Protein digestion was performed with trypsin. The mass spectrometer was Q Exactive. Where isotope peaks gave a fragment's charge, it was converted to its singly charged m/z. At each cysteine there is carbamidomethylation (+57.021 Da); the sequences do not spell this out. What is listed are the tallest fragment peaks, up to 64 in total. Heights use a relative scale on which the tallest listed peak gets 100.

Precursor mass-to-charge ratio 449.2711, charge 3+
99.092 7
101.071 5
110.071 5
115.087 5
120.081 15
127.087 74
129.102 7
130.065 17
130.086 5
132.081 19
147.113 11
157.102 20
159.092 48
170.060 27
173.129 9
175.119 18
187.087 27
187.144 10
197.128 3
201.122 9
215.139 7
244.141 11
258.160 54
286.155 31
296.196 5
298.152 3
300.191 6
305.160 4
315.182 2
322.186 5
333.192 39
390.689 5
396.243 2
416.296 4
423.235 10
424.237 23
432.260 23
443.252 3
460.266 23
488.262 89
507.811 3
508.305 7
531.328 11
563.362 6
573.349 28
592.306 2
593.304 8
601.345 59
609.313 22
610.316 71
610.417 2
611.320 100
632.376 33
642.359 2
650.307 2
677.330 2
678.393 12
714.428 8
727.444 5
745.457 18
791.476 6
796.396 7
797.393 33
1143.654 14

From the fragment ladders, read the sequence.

The 3+ precursor at m/z 449.2711 corresponds to a neutral mass of 1344.791 Da.

Take water plus a proton (19.018) as the start and read the y series from the C-terminus:
y1 147.113: +128.095 = K
y2 333.192: +186.079 = W
y3 432.260: +99.068 = V
y4 531.328: +99.068 = V
y5 632.376: +101.048 = T
y6 745.457: +113.081 = L/I
Remainder from the last y ion to MH+: 600.34 = an open gap

b-ion ladder, read starting at the N-terminus, from a single proton (1.007):
b2 244.141: +243.134 = a gap that could be D + K, or R + S
b4 488.262: +244.121 = a gap that could be F + P, or L/I + M
b5 601.345: +113.083 = L/I
b6 714.428: +113.083 = L/I

That gives [243.134 Da][244.121 Da]LLTVVWK; these steps do not settle the rest. Read L as L or I.

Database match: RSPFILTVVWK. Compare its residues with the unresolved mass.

243.134 Da is RS, whose residues add up to 243.133.
244.121 Da is PF, whose residues add up to 244.121.
The peptide's calculated mass is 1344.792 Da.

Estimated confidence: 99%
Peak identities:
- 120.081: F immonium
- 129.102: y1-H2O
- 130.086: y1-NH3
- 147.113: y1
- 159.092: W immonium
- 244.141: b2
- 300.191: internal TVV
- 315.182: y2-H2O
- 333.192: y2
- 432.260: y3
- 460.266: a4
- 488.262: b4
- 531.328: y4
- 573.349: a5
- 601.345: b5
- 632.376: y5
- 714.428: b6
- 727.444: y6-H2O
- 745.457: y6